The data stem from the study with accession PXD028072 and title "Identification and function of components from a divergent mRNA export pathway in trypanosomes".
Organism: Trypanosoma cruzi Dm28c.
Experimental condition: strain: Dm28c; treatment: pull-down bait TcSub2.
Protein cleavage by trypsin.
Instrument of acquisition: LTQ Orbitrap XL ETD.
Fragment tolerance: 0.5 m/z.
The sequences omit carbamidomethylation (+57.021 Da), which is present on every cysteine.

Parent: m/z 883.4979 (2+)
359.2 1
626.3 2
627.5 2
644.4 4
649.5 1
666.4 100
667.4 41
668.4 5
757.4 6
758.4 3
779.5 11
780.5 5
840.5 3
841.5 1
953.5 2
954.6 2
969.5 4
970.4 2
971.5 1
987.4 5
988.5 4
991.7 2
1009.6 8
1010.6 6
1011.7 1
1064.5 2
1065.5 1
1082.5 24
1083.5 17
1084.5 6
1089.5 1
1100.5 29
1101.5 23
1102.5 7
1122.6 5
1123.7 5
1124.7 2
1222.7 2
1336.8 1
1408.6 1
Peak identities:
ion	m/z
y3 +IAR	359.2
y6 +PPI	666.4
y7 +L	779.5
y9 +ET	1009.6
y10 +I	1122.6
b6	644.4
b7 +I	757.4
b9 +ET	987.4
b10 +L	1100.5
b6-H2O	626.3
b9-H2O	969.5
b10-H2O	1082.5
y6 M+1	667.4
b7 M+1	758.4
y9 M+1	1010.6
b10 M+1	1101.5
Proposed sequence: GMQLDVIETLPPIIAR, good, 90%
Elemental formula: C79H136N20O23S
Calculated monoisotopic mass: 1764.9808 Da
Precursor mass error: +0.3 ppm
Protein match: RNA helicase (TCDM_07268, V5BEY7)
Location: 568-583
Protein's organism: Trypanosoma cruzi
Precursor neutral mass: 1764.981 Da